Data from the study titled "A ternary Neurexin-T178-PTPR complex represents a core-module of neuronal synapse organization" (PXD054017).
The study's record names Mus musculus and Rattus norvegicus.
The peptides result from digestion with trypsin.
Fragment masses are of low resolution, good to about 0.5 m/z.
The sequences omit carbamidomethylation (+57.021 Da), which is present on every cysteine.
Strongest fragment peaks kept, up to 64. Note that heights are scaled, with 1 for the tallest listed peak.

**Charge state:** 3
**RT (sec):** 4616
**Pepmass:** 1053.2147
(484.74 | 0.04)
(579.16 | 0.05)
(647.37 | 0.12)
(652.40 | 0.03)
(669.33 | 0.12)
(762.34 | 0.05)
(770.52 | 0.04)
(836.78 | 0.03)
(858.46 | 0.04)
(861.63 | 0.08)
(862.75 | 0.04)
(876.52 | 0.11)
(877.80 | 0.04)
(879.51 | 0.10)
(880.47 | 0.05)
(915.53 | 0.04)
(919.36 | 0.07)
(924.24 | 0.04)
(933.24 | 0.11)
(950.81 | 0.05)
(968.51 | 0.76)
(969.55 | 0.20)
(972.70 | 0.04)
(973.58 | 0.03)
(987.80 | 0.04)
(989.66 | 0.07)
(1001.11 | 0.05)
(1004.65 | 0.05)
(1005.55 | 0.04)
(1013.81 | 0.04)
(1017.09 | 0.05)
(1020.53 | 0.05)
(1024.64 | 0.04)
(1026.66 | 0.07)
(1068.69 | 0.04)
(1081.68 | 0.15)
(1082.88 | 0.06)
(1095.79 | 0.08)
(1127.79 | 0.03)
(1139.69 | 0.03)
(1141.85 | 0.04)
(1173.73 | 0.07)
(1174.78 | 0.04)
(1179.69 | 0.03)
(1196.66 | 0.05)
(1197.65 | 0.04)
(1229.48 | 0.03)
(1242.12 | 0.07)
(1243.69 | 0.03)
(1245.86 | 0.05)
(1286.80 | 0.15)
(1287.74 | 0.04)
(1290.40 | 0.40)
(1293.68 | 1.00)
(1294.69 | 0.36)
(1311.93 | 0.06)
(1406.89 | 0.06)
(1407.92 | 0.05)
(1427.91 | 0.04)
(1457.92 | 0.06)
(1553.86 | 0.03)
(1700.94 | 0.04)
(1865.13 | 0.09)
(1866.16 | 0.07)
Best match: YLSSQPSIQKPEVFFLPDLPTTPYFSR (confidence 99%)
Modifications: none
Molecular formula: C150H221N33O42
Intensity explained: 70%
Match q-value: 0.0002
Measured neutral mass: 3156.622 Da
Stretches of unproven order: Y1-Q5, P6-I8, P11-V13, P20-T21, P23-R27
Identified fragments: y11 1293.68 | y8 968.51 | y22^2 1290.40 | y11 13C 1294.69 | y8 13C 969.55 | y9 1081.68 | y11^2 647.37 | y5 669.33 | b16^2 933.24 | b8 or b15^2 876.52 | b16 1865.13 | b19^2 1095.79 | b16 13C 1866.16 | y9 13C 1082.88 | y12 1406.89 | b13 1457.92 | y12 13C 1407.92 | b9 1004.65 | y10 1196.66 | y6 770.52 | b8-H2O 858.46 | y19^2 1141.85 | b9 13C 1005.55 | y17^2 1013.81 | y14 1700.94 | y5-NH3 652.40 | y13 1553.86 | y10-NH3 1179.69